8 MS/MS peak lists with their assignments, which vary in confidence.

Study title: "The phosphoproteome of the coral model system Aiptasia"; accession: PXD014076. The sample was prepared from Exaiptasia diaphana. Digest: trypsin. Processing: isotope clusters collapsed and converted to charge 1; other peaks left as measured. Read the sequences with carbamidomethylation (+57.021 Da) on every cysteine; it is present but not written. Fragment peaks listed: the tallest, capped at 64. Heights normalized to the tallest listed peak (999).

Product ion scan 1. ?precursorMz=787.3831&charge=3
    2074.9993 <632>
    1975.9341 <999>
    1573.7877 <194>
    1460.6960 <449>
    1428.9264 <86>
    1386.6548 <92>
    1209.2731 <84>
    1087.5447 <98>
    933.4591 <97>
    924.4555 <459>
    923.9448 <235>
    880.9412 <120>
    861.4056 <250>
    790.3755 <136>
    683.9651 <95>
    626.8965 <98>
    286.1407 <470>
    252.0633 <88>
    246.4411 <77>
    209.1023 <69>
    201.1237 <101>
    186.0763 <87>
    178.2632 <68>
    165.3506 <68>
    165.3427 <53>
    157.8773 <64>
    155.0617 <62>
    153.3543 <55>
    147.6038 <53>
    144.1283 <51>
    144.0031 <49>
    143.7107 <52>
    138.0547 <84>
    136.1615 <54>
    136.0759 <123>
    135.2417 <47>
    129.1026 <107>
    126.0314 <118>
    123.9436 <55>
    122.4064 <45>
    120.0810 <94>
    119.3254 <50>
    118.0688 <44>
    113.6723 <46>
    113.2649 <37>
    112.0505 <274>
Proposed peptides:
  ADVVESWIGDKEGIANSEDIGR: very likely, 90%
Protein's organism: Exaiptasia diaphana
Peak labels:
286.1407,b3
790.3755,y7
861.4056,y8
923.9448,y17++
1087.5447,y20++
1386.6548,b13
1460.6960,y14
1573.7877,y15
1975.9341,y18
2074.9993,y19

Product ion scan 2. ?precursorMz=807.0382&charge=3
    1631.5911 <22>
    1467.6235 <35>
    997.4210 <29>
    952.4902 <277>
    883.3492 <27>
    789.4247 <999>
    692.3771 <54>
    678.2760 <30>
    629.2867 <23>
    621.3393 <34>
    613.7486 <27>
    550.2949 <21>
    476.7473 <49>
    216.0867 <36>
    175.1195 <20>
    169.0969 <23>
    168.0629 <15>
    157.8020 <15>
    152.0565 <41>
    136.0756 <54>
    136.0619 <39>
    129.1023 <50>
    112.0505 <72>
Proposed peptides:
  KT[Phospho]PSGM[Oxidation]ANLNDELYPAAVFER: likely, 65%
  KTPS[Phospho]GM[Oxidation]ANLNDELYPAAVFER: long shot, 20%
Peak labels, taking the likeliest candidate:
136.0756,imm(Y)
169.0969,int. PA
175.1195,y1
476.7473,y8++
550.2949,y4
621.3393,y5
692.3771,y6
789.4247,y7
883.3492,b8
952.4902,y8
1467.6235,b13

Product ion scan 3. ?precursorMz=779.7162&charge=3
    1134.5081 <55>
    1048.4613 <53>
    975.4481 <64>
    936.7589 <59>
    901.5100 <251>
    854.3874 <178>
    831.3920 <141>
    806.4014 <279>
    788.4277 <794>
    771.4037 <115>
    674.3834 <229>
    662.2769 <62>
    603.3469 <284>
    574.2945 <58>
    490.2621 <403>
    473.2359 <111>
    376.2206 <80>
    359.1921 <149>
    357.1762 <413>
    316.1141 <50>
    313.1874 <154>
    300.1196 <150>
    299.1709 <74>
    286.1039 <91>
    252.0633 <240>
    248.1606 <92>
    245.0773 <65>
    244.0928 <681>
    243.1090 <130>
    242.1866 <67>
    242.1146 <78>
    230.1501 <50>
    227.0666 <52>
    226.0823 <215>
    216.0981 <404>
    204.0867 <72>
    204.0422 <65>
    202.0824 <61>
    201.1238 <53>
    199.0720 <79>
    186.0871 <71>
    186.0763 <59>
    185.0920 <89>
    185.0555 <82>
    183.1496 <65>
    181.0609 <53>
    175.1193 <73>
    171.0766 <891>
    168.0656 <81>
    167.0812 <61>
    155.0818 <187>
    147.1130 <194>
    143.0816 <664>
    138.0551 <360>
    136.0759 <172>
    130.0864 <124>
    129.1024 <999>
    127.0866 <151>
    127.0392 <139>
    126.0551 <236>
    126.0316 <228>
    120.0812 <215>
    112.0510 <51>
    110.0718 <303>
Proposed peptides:
  NEIKPS[Phospho]KSDEDLINAINQTK: toss-up, 55%
  NEIKPSKS[Phospho]DEDLINAINQTK: toss-up, 45%
Protein's organism: Exaiptasia diaphana
Peak labels, taking the likeliest candidate:
129.1024,y1-H2O
130.0864,y1-NH3
147.1130,y1
216.0981,a2
226.0823,b2-H2O
227.0666,b2-NH3
230.1501,y2-H2O
244.0928,b2
248.1606,y2
299.1709,int. INA
357.1762,b3
359.1921,y3-NH3
376.2206,y3
473.2359,y4-NH3
490.2621,y4
603.3469,y5
662.2769,b11++
674.3834,y6
771.4037,y7-NH3
788.4277,y7
901.5100,y8

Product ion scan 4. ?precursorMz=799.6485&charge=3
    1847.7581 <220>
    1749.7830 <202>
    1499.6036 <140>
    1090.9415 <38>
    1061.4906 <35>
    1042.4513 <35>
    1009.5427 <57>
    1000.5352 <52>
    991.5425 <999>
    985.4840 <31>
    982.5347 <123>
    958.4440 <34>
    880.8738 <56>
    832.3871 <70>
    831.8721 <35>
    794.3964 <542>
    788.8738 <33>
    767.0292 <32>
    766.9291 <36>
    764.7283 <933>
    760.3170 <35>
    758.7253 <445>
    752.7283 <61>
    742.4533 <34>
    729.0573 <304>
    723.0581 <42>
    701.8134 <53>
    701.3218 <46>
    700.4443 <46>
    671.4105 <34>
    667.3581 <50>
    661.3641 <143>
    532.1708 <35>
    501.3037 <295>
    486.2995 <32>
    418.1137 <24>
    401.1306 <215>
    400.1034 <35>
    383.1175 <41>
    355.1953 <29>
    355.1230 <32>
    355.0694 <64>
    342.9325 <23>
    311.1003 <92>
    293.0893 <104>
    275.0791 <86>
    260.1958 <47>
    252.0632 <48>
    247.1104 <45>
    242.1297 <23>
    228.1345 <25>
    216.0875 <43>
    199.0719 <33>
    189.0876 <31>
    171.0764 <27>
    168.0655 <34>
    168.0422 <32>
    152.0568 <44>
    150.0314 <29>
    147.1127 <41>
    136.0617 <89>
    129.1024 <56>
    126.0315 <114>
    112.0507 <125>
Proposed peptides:
  ESSDMSS[Phospho]FDESDEEAGIPEKK: toss-up, 50%
  ESSDMSSFDES[Phospho]DEEAGIPEKK: long shot, 35%
Protein's organism: Exaiptasia diaphana
Peak labels, taking the likeliest candidate:
129.1024,y1-H2O
147.1127,y1
189.0876,a2
199.0719,b2-H2O
401.1306,b4-H2O
501.3037,y4
532.1708,b5-H2O
671.4105,y6
742.4533,y7
831.8721,y15-H3PO4++
880.8738,y15++
982.5347,y9-H2O
1000.5352,y9
1090.9415,y19++
1749.7830,y16-H3PO4
1847.7581,y16

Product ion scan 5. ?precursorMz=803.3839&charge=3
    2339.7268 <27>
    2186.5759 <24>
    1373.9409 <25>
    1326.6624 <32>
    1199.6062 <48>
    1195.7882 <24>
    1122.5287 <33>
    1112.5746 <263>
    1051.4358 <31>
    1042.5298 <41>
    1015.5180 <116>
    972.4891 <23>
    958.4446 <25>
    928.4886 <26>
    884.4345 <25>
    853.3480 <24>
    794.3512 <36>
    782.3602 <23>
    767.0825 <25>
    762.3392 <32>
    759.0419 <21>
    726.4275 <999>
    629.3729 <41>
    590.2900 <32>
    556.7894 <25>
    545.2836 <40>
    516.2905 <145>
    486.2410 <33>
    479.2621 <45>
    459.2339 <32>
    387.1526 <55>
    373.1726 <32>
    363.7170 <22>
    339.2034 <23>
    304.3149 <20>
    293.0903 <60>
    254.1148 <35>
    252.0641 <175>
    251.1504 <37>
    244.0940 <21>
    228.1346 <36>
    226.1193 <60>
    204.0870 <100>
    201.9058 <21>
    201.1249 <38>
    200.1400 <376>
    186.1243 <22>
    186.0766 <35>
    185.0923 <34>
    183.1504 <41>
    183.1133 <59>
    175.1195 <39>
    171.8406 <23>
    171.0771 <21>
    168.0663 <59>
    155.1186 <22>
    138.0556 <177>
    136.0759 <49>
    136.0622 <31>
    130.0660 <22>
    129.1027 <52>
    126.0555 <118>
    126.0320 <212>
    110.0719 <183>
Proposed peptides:
  NLPQLHS[Phospho]PGGQSPSSDPLGANVR: very likely, 85%
Peak labels:
110.0719,imm(H)
175.1195,y1
185.0923,int. SP
200.1400,a2
226.1193,int. PQ
228.1346,b2
251.1504,int. LH
339.2034,int. LPQ
363.7170,y7++
387.1526,int. PSSD
516.2905,y5
556.7894,y11++
629.3729,y6
726.4275,y7
928.4886,y9
1015.5180,y10
1112.5746,y11
1199.6062,y12

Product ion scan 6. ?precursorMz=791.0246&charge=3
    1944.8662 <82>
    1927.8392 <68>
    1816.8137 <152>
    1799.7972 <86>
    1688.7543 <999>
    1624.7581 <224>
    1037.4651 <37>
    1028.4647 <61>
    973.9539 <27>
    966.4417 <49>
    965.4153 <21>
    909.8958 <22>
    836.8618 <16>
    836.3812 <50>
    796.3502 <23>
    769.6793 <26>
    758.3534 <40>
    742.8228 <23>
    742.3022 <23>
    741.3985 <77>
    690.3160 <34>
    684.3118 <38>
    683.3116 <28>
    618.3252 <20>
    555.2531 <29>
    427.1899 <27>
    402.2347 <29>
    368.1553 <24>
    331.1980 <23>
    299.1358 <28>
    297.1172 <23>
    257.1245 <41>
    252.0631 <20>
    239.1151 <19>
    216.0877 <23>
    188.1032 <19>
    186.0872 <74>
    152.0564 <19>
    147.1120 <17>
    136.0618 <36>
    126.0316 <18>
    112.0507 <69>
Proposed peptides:
  [Acetyl]-AGQQQQPPDVEM[Oxidation]RDDEVSQR: very likely, 90%
Protein's organism: Exaiptasia diaphana
Peak labels:
186.0872,int. GQ
257.1245,int. QQ
299.1358,b3
427.1899,b4
555.2531,b5
618.3252,y5
683.3116,b6
690.3160,y11++
796.3502,y13++
1028.4647,y17-NH3++
1624.7581,y14-CH4SO
1688.7543,y14
1799.7972,y15-NH3
1816.8137,y15
1927.8392,y16-NH3
1944.8662,y16

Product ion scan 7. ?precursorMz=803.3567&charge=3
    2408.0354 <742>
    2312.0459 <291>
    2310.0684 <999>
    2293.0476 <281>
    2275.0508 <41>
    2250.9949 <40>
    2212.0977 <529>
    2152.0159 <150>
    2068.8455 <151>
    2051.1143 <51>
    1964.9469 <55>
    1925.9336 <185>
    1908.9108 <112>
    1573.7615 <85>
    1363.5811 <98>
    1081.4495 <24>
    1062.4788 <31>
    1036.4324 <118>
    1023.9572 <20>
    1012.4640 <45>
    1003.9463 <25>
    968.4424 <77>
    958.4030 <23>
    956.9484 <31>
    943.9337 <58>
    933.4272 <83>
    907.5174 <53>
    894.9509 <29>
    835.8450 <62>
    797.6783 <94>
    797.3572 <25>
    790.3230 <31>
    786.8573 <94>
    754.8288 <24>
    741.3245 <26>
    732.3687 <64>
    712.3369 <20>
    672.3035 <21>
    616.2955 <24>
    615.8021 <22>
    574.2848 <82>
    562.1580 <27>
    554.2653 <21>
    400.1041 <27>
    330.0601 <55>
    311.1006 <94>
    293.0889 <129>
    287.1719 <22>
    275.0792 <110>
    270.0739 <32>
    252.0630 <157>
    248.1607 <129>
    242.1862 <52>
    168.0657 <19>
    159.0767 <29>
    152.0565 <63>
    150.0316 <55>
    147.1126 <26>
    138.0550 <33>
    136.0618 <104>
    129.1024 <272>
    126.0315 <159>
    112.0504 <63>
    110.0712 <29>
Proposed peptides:
  SAKS[Phospho]S[Phospho]TLTLEHNNYKPNDTK: toss-up, 50%
  SAKS[Phospho]ST[Phospho]LTLEHNNYKPNDTK: long shot, 20%
  SAKSS[Phospho]T[Phospho]LTLEHNNYKPNDTK: long shot, 15%
Peak labels, taking the likeliest candidate:
110.0712,imm(H)
129.1024,y1-H2O
147.1126,y1
159.0767,b2
248.1607,y2
287.1719,b3
574.2848,y5
615.8021,y10++
797.3572,parent-H2O+++
797.6783,parent-NH3+++
1012.4640,y17-H3PO4++
1573.7615,y13
2152.0159,y18-H3PO4

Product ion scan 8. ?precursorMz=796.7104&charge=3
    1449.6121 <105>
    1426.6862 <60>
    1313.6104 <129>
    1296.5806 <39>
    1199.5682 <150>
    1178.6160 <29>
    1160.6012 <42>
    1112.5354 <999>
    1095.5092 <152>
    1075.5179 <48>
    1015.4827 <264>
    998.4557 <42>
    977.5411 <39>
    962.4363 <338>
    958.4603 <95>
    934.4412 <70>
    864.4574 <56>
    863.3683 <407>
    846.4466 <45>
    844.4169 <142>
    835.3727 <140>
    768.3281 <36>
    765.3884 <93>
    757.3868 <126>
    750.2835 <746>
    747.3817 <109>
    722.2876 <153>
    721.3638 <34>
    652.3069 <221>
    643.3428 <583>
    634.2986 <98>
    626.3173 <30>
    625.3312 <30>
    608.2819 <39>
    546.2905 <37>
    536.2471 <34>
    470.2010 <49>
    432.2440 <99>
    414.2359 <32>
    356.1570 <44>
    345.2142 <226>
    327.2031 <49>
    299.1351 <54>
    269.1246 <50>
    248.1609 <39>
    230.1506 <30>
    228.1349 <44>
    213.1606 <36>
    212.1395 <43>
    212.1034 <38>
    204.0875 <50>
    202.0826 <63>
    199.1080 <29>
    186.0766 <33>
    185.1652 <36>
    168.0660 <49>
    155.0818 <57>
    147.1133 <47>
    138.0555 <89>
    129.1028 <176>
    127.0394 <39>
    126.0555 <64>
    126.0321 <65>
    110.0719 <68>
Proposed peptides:
  KTSS[Phospho]EHIVLNSPGNSNPNSPTK: toss-up, 40%
  KTS[Phospho]SEHIVLNSPGNSNPNSPTK: long shot, 35%
  KT[Phospho]SSEHIVLNSPGNSNPNSPTK: long shot, 20%
Peak labels, taking the likeliest candidate:
110.0719,imm(H)
129.1028,y1-H2O
147.1133,y1
155.0818,int. PG
185.1652,int. IV-CO
199.1080,int. PT
202.0826,int. NS
212.1034,int. NP
212.1395,b2-H2O
213.1606,int. IV
228.1349,int. LN
230.1506,b2
248.1609,y2
269.1246,int. PGN
299.1351,int. NSP
327.2031,y3-H2O
345.2142,y3
356.1570,int. NSPG
414.2359,y4-H2O
432.2440,y4
470.2010,int. PGNSN
546.2905,y5
625.3312,y6-H2O
626.3173,y6-NH3
643.3428,y6
652.3069,b6-H3PO4
722.2876,a6
750.2835,b6
757.3868,y7
765.3884,b7-H3PO4
835.3727,a7
844.4169,y8
863.3683,b7
864.4574,b8-H3PO4
934.4412,a8
958.4603,y9
962.4363,b8
977.5411,b9-H3PO4
998.4557,y10-NH3
1015.4827,y10
1075.5179,b9
1095.5092,y11-NH3
1112.5354,y11
1178.6160,b11-H3PO4
1199.5682,y12
1296.5806,y13-NH3
1313.6104,y13
1426.6862,y14